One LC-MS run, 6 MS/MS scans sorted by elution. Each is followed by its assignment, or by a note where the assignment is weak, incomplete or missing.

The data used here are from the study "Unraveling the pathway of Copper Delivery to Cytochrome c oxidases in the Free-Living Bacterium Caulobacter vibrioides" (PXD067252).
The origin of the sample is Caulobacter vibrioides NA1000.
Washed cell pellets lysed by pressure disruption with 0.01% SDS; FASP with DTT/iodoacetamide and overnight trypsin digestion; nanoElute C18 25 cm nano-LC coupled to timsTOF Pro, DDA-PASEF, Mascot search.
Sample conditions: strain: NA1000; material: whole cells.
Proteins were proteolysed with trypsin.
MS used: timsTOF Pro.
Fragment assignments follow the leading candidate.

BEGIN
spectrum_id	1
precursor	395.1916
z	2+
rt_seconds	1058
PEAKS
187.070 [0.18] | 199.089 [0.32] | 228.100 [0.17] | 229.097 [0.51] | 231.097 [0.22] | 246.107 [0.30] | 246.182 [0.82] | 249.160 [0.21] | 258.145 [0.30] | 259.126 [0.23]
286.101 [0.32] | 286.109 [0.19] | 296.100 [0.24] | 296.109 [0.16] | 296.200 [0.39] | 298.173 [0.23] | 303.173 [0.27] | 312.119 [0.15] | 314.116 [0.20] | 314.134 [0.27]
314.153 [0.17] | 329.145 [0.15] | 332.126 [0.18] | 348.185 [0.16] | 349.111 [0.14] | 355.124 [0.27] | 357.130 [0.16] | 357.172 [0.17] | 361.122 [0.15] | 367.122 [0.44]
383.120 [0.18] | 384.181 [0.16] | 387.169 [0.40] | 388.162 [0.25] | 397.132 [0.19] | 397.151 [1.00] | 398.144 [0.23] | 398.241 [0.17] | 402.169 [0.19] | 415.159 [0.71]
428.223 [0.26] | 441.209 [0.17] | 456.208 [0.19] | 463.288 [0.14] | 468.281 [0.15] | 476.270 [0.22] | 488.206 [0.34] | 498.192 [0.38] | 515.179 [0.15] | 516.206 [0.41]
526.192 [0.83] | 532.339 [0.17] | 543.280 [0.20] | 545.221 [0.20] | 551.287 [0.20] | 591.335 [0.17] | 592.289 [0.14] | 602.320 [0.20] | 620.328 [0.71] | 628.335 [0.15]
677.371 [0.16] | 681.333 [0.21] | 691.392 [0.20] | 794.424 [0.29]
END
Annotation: no ion series assigned
Proposed peptide: not identified
Neutral mass: 788.369 Da

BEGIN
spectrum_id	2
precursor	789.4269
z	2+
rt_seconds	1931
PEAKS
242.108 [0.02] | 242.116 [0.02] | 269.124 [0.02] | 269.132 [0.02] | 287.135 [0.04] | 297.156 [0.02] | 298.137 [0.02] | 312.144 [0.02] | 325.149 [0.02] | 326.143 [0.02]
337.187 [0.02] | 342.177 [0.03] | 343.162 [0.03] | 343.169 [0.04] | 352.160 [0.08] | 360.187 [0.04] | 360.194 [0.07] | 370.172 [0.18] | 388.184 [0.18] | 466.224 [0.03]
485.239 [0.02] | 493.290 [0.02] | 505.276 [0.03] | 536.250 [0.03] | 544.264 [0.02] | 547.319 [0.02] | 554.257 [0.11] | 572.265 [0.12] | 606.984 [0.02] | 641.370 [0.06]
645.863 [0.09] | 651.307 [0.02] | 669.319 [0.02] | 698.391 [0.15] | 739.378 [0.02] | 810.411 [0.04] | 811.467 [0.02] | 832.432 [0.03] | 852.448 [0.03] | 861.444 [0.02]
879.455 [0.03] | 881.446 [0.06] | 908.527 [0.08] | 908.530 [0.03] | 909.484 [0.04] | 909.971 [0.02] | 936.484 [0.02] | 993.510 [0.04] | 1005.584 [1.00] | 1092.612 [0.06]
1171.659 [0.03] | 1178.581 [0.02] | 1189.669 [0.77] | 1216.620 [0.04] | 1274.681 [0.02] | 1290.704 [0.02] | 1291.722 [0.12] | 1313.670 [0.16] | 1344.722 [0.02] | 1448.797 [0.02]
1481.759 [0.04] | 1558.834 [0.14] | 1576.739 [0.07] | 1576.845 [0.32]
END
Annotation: no ion series assigned
Proposed peptide: no peptide assigned
Neutral mass: 1576.839 Da
Seems to contain ions of: AGSATPSPPIGPALGQR (2+), giving b4 287.135, b5 388.184, b6 485.239, b7 572.265, y6 641.370, b8 669.319, y7 698.391, b10 879.455, y9 908.530, b11 936.484, y10 1005.584, y11 1092.612, y12 1189.669, b15 1274.681

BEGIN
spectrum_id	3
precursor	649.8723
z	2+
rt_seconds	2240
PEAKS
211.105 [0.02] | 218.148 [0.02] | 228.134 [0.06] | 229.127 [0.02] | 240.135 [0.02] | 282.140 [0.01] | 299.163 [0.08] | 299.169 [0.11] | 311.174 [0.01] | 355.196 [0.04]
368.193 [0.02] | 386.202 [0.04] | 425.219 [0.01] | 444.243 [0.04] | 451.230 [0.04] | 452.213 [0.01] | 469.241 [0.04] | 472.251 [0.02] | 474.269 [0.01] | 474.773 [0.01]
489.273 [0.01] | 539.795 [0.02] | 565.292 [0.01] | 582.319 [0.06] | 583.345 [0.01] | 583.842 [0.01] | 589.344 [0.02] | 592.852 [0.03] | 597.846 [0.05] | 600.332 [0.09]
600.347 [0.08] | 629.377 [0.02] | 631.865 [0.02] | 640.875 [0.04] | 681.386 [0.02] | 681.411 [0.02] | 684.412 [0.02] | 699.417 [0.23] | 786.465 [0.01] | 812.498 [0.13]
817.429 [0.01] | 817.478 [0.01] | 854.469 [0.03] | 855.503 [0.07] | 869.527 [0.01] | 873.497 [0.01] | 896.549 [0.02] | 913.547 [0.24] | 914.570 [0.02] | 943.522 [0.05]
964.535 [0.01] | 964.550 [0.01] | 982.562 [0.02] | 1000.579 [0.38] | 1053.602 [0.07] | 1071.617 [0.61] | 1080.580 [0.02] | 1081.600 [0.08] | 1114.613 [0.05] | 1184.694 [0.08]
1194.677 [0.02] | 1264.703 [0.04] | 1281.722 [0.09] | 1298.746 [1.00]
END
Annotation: no ion series assigned
Proposed peptide: not identified
Neutral mass: 1297.730 Da

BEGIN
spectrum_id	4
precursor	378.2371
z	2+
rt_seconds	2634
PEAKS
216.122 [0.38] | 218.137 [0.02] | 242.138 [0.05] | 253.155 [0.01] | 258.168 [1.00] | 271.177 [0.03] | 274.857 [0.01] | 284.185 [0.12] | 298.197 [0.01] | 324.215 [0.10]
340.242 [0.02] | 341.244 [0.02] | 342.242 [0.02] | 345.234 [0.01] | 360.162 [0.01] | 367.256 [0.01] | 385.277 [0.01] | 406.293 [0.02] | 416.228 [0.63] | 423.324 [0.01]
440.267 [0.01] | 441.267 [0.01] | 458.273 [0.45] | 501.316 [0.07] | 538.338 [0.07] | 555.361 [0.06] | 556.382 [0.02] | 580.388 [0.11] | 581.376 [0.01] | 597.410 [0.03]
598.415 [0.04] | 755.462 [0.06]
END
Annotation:
* 755.462 = precursor
Proposed peptide: LIGDLPK, 0.30
Neutral mass: 754.460 Da

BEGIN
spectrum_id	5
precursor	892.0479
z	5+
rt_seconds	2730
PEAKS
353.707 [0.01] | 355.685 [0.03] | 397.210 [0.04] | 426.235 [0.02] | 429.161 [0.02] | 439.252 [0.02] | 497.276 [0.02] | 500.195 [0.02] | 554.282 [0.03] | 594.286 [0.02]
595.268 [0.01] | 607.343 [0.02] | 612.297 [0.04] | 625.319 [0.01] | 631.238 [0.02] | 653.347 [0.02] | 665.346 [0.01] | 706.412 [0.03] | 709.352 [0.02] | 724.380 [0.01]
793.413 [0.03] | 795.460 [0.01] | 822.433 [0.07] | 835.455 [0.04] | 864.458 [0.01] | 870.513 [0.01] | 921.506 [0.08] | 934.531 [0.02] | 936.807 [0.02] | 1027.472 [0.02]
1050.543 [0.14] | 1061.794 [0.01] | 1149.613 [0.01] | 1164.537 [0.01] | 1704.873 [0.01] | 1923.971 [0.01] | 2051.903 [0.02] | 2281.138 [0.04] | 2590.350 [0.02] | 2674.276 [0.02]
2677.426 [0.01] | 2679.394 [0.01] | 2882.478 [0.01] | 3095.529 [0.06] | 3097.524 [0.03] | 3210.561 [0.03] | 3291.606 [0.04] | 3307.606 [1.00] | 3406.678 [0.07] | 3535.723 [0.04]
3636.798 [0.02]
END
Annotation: no ion series assigned
Proposed peptide: no confident match
Neutral mass: 4455.203 Da

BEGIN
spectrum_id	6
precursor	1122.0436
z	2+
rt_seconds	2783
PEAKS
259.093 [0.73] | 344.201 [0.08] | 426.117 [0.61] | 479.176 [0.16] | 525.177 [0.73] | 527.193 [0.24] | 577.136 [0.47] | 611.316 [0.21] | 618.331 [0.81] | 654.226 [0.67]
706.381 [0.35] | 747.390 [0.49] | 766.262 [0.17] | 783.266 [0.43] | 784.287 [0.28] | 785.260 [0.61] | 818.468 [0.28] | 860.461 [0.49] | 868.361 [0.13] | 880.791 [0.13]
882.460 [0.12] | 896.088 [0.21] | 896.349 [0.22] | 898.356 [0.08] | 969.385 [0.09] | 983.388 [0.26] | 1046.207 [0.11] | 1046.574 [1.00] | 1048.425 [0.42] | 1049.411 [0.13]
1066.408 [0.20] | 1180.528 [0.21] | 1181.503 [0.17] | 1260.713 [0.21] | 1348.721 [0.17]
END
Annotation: no ion series assigned
Proposed peptide: no reliable match
Neutral mass: 2242.073 Da